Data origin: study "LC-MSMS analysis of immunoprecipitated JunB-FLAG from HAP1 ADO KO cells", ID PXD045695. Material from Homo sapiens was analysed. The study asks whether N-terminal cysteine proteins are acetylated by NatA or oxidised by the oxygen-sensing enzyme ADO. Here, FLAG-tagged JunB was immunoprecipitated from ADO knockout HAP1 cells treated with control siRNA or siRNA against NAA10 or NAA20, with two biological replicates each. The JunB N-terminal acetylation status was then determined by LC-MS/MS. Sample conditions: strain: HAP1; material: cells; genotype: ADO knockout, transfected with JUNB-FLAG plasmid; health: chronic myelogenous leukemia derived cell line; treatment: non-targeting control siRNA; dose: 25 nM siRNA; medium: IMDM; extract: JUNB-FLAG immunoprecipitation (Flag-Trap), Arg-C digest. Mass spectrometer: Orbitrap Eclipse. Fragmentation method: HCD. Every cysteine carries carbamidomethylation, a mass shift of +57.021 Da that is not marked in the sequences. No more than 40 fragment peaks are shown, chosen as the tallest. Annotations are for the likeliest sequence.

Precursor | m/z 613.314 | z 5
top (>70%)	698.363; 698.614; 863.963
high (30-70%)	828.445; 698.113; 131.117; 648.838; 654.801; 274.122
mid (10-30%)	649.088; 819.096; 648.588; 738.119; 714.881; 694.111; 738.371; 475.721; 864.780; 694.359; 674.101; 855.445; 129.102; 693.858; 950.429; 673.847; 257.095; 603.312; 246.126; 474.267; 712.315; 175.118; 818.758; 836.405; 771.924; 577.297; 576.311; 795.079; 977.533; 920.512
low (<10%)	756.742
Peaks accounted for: 175.118 y1, 474.267 y4, 603.312 y5, 714.881 y12++, 828.445 y14++, 863.963 y15++, 576.311 y15+++, 920.512 y16++, 977.533 y17++, 756.742 y20+++, 795.079 y21+++, 818.758 y22+++, 274.122 b2, 855.445 y15-NH3++, 246.126 a2, 819.096 y22+++ isotope
Best match: LCPTHADSLNNLANIKREQGNIEEAVR - 90%
Modified residues: only the fixed ones; Explained intensity: 34%; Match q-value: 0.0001; Precursor neutral mass: 3061.534 Da; Residues whose order the peaks leave open: L1-C2, P3-H5, S8-N10, N14-I15, K16-I22, E24-V26